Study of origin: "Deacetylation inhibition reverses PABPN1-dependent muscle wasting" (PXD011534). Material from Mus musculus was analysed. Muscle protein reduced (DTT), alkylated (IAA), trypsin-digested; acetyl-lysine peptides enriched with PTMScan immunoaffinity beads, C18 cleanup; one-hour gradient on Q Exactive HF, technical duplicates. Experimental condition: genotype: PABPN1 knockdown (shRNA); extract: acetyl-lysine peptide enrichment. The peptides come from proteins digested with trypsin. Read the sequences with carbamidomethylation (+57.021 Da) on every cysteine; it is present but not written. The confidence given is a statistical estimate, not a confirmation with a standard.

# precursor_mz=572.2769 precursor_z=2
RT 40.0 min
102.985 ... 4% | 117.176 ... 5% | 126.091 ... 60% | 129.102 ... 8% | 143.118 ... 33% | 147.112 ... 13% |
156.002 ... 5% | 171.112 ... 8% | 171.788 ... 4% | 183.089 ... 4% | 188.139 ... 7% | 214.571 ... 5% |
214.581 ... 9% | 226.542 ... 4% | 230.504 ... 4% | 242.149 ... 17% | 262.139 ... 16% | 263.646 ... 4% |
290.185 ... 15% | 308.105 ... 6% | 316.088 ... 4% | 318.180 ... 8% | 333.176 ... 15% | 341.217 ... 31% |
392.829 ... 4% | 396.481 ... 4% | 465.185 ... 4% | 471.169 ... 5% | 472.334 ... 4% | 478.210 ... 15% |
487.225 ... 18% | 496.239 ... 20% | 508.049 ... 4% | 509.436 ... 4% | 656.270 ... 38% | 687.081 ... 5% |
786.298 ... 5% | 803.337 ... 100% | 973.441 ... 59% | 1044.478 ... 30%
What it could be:
* VAK[Acetyl]FCYADK [99%]
Formula: C52H78N12O15S
Calculated mass: 1142.5430 Da
Precursor error: -3.3 ppm
Matched intensity: 85%
Bond coverage: 8 of 8
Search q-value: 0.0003
Protein match: Delta-1-pyrroline-5-carboxylate dehydrogenase, mitochondrial (Aldh4a1, Q8CHT0)
Organism: Mus musculus
Measured neutral mass: 1142.539 Da
Order taken from the database: none
Fragment annotation:
102.985 ... 4% = n/a | 117.176 ... 5% = n/a | 126.091 ... 60% = imm K(ac)-NH3 | 129.102 ... 8% = y1-H2O | 143.118 ... 33% = a2 | 147.112 ... 13% = y1 |
156.002 ... 5% = n/a | 171.112 ... 8% = b2 | 171.788 ... 4% = n/a | 183.089 ... 4% = n/a | 188.139 ... 7% = n/a | 214.571 ... 5% = n/a |
214.581 ... 9% = n/a | 226.542 ... 4% = n/a | 230.504 ... 4% = n/a | 242.149 ... 17% = int AK[Acetyl] | 262.139 ... 16% = y2 | 263.646 ... 4% = n/a |
290.185 ... 15% = int K[Acetyl]F-CO | 308.105 ... 6% = int FC | 316.088 ... 4% = n/a | 318.180 ... 8% = int K[Acetyl]F | 333.176 ... 15% = y3 | 341.217 ... 31% = b3 |
392.829 ... 4% = n/a | 396.481 ... 4% = n/a | 465.185 ... 4% = n/a | 471.169 ... 5% = int FCY | 472.334 ... 4% = n/a | 478.210 ... 15% = int K[Acetyl]FC |
487.225 ... 18% = y7(2+) | 496.239 ... 20% = y4 | 508.049 ... 4% = n/a | 509.436 ... 4% = n/a | 656.270 ... 38% = y5 | 687.081 ... 5% = n/a |
786.298 ... 5% = n/a | 803.337 ... 100% = y6 | 973.441 ... 59% = y7 | 1044.478 ... 30% = y8